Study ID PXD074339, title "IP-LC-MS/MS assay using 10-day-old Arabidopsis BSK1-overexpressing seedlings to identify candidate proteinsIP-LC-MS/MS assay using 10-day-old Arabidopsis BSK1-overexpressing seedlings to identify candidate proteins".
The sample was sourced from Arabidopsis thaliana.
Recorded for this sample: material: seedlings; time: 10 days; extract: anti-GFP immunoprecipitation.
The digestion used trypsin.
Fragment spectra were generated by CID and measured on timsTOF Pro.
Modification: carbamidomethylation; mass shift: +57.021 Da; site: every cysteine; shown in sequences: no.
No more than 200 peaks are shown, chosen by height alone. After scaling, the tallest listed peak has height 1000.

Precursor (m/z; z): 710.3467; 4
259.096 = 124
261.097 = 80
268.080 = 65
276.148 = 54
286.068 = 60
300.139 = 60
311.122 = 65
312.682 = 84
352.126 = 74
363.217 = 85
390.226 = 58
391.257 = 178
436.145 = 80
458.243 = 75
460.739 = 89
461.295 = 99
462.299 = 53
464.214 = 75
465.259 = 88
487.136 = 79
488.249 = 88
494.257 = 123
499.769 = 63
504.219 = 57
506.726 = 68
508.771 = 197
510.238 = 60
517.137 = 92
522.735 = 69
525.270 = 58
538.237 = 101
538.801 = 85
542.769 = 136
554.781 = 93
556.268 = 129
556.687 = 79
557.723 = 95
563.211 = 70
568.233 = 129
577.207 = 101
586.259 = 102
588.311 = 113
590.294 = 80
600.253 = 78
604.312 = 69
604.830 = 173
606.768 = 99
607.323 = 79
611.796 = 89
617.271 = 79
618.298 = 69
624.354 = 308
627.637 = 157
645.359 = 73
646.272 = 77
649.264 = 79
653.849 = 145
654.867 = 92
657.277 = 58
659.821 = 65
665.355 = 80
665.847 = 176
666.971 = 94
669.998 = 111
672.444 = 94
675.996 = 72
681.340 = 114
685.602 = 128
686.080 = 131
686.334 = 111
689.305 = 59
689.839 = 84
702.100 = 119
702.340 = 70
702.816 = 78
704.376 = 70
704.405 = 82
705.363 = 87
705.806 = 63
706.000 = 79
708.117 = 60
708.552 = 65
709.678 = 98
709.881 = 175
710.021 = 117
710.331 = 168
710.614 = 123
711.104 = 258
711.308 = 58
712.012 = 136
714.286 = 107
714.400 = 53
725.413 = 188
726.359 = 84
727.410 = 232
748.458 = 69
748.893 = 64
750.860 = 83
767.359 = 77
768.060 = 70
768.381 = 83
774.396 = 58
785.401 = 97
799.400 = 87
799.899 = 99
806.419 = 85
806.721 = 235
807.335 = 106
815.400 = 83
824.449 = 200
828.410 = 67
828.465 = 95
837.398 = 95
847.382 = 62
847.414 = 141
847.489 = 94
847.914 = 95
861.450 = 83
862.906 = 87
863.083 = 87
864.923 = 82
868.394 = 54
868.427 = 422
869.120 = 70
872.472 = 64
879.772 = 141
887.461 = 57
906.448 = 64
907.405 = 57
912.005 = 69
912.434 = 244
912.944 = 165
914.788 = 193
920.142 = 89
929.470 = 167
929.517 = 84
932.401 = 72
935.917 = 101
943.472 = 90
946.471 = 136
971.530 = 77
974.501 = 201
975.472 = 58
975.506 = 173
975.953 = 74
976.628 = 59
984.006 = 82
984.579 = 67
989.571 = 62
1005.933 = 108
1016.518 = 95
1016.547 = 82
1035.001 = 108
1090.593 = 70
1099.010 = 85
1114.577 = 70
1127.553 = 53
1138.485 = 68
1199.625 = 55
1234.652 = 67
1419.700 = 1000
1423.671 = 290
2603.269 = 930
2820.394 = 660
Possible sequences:
- VHSVDSERPISVEEEESGFTYASKR (uncertain, 60%)
Observed mass: 2837.358 Da
Ion assignments: 312.682 is y(5)²⁺, 461.295 is y(4), 462.299 is y(4) M+1, 465.259 is y(8)²⁺, 499.769 is y(9)-H2O²⁺, 508.771 is y(9)²⁺, 604.312 is b(11)²⁺, 607.323 is y(5)-NH3, 624.354 is y(5), 653.849 is b(12)²⁺, 702.340 is y(12)²⁺, 725.413 is y(6), 847.414 is b(15)²⁺, 847.914 is b(15)²⁺ M+1, 872.472 is y(7), 929.470 is y(8), 1016.518 is y(9), 1099.010 is b(20)-H2O²⁺, 1127.553 is y(10)-H2O, 1419.700 is p²⁺